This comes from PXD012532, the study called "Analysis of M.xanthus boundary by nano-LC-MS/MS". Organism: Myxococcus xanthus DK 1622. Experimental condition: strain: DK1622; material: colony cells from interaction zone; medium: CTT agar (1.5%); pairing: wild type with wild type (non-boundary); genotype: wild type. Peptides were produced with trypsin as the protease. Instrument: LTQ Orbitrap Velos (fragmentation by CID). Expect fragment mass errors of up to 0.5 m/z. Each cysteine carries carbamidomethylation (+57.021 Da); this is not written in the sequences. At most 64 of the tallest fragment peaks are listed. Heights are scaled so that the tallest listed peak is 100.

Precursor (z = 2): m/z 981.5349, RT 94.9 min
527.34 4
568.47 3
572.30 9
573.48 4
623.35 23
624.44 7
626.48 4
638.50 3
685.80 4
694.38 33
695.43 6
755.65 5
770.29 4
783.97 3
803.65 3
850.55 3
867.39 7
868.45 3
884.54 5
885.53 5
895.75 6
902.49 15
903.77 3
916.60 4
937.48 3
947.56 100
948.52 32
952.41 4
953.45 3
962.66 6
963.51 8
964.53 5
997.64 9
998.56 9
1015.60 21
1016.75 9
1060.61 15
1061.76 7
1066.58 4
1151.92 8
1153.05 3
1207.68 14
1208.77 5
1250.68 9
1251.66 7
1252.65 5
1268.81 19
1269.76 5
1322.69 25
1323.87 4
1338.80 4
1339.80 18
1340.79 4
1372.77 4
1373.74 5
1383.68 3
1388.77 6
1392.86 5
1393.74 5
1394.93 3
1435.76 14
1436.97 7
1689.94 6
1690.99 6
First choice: VLTNVIDFLPGVAPYESK
Assignment confidence: firm
Other contenders: none in contention
Formula: C92H144N20O27; Calculated mass: 1961.0510 Da; Precursor mass error: +2.2 ppm; Intensity explained: 69%; Backbone bonds with an ion: 8 of 17; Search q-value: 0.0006; Protein match: Aha1 domain protein (MXAN_2836, Q1D8H6); Residues: 95-112; Cleavage: one end was not made by the enzyme; Residues whose order the peaks leave open: V1-V5, G11-V12, P14-K18
Explained peaks:
* 527.34 = b5
* 623.35 = y5
* 624.44 = y5 13C
* 694.38 = y6
* 695.43 = y6 13C
* 850.55 = y8
* 884.54 = b8-H2O
* 902.49 = b8
* 947.56 = y9
* 948.52 = y9 13C
* 997.64 = b9-H2O
* 998.56 = b9-NH3
* 1015.60 = b9
* 1016.75 = b9 13C
* 1060.61 = y10
* 1061.76 = y10 13C
* 1207.68 = y11
* 1208.77 = y11 13C
* 1250.68 = b12-H2O
* 1268.81 = b12
* 1269.76 = b12 13C
* 1322.69 = y12
* 1323.87 = y12 13C
* 1339.80 = b13
* 1340.79 = b13 13C
* 1435.76 = y13